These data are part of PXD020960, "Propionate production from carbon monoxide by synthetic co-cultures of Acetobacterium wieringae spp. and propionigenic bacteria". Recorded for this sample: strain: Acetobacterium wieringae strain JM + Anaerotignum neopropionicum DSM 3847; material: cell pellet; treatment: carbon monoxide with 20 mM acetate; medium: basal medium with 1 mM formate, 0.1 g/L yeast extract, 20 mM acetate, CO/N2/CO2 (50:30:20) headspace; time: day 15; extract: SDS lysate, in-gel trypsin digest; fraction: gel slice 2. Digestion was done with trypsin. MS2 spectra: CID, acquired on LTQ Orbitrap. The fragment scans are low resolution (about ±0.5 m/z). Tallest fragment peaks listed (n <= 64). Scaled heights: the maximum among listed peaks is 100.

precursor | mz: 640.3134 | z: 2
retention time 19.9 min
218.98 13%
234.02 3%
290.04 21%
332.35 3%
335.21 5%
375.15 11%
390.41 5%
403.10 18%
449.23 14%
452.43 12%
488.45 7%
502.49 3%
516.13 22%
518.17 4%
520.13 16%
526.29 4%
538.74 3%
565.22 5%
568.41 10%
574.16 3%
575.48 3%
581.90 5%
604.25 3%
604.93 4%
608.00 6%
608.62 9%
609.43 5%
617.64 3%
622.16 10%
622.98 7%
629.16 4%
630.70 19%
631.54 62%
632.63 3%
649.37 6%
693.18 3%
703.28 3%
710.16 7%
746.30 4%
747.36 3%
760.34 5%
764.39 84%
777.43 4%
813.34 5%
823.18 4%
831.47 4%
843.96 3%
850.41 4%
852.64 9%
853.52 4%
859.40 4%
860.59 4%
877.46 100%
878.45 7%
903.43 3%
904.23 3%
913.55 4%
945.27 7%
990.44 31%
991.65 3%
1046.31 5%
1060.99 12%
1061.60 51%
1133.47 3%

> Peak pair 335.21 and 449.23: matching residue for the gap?
A gap of 114.02 fits asparagine (N), residue mass 114.04.

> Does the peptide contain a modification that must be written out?
Yes. Present: oxidation on M2.

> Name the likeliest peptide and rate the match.
AM(+15.99)ALLDEANTSK (confident)

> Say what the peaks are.
234.02 [y2]; 335.21 [y3]; 449.23 [y4]; 520.13 [y5]; 649.37 [y6]; 764.39 [y7]; 877.46 [y8]; 990.44 [y9]; 1061.60 [y10]; 218.98 [b2]; 290.04 [b3]; 403.10 [b4]; 516.13 [b5]; 760.34 [b7]; 831.47 [b8]; 945.27 [b9]; 1046.31 [b10]; 1133.47 [b11]; 746.30 [y7-H2O]; 859.40 [y8-H2O]; 813.34 [b8-H2O]; 375.15 [a4]; 631.54 [precursor-H2O++]; 878.45 [y8 M+1]